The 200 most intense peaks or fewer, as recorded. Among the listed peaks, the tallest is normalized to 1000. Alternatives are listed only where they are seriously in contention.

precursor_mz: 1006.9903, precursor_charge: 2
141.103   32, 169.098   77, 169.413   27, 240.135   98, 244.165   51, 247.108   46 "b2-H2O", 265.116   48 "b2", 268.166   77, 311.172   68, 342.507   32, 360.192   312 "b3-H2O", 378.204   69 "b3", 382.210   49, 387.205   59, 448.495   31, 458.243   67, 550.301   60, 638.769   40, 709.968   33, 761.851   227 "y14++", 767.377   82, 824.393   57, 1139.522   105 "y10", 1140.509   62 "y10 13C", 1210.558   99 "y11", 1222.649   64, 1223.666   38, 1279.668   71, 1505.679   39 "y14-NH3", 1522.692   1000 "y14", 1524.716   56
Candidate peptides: {"YTILPNTAGC(cam)YDAVEAVR": "90%"}
Formula: C88H137N23O29S; Monoisotopic mass: 2011.9673 Da; Share of listed intensity explained: 63%; Cleavages seen: 5 of 17; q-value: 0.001; Source protein: Thiazole synthase (thiG, Q9I6B4); Organism: Pseudomonas aeruginosa; Neutral mass: 2011.966 Da

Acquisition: Organism of origin: Pseudomonas aeruginosa BWHPSA046. Sample details: strain: PAO1; material: total cell lysate; extract: streptavidin enrichment of desthiobiotin-clicked proteins. Protease used: trypsin. Note that the instrument was Q Exactive Plus. The software merged each recognised isotope cluster into one peak at charge 1.